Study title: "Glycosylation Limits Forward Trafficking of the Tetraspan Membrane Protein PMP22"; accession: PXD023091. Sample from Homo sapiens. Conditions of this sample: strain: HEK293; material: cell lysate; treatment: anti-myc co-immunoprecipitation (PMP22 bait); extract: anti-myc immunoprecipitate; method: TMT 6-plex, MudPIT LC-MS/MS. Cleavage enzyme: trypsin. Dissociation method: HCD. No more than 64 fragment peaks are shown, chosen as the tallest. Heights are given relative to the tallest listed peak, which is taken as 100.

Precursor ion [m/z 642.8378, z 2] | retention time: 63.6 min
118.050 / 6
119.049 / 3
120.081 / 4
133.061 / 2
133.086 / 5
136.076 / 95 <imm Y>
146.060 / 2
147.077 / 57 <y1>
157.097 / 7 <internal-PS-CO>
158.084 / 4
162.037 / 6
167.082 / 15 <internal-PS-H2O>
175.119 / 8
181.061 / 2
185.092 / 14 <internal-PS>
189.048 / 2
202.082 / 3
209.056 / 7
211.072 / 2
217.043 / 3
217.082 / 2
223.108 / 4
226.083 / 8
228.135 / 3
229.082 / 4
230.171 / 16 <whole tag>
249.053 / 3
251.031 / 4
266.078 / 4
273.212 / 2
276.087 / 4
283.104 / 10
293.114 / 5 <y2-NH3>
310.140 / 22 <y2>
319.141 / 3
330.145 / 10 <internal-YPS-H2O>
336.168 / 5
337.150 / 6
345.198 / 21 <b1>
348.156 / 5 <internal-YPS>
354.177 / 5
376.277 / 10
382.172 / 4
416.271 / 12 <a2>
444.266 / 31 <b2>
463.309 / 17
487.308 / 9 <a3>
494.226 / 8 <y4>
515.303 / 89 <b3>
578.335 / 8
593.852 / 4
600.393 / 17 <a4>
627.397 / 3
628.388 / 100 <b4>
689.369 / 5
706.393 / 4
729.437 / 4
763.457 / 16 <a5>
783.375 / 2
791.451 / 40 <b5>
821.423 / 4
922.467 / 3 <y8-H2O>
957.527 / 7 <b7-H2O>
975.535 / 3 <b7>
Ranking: {"[TMT6plex]-DVALYPSYQ": "firm, 99%"}
Molecular formula: C57[13C]4H90N11[15N]O18 | Theoretical neutral mass: 1283.6601 Da | Precursor error: +0.8 ppm | Matched intensity: 76% | Backbone bonds with an ion: 7 of 8 | Protein: Protein FAM83D (FAM83D, Q9H4H8) | Location: 577-585 | Species: Homo sapiens